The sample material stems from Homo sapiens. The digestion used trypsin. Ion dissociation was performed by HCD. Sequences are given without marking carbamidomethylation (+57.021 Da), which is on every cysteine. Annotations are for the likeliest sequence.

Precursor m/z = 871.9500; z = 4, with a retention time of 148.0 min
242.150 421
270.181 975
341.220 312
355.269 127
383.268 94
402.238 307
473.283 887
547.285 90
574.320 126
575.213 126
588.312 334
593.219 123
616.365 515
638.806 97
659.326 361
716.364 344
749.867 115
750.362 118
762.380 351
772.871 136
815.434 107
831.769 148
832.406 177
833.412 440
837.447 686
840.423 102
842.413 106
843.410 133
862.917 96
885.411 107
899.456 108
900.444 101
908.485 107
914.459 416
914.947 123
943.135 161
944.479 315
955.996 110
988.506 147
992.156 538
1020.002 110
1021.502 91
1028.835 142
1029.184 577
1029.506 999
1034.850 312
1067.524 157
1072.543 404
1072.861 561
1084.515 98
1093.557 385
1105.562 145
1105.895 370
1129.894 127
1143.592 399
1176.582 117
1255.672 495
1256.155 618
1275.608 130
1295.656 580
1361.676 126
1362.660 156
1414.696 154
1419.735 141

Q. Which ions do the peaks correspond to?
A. 242.150 IQ internal; 270.181 b3; 341.220 VIQ internal; 355.269 a4; 383.268 b4; 402.238 y3; 473.283 y4; 588.312 y5; 716.364 y6; 749.867 y13(2+); 750.362 y13(2+) iso1; 762.380 y20(3+); 815.434 y7; 833.412 y15-18(2+); 837.447 y22(3+); 842.413 y15(2+); 843.410 b8-17; 943.135 y25(3+); 944.479 y8; 992.156 y26(3+); 1020.002 y18-18(2+); 1034.850 y27(3+); 1072.543 b10; 1093.557 y19(2+); 1105.562 y29(3+); 1105.895 y29(3+) iso1; 1255.672 y22(2+); 1361.676 y12

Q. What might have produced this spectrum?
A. VAVIQFSDDPKVEFLLNAHSSKDEVQN(deam)AVQR - highly likely, 95%

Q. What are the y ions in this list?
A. y3, y4, y5, y6, y7, y8, y12, y13, y15, y19, y20, y22, y25, y26, y27 and y29.

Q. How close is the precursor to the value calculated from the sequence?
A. theoretical_mz=871.9481; error=+2.1 ppm.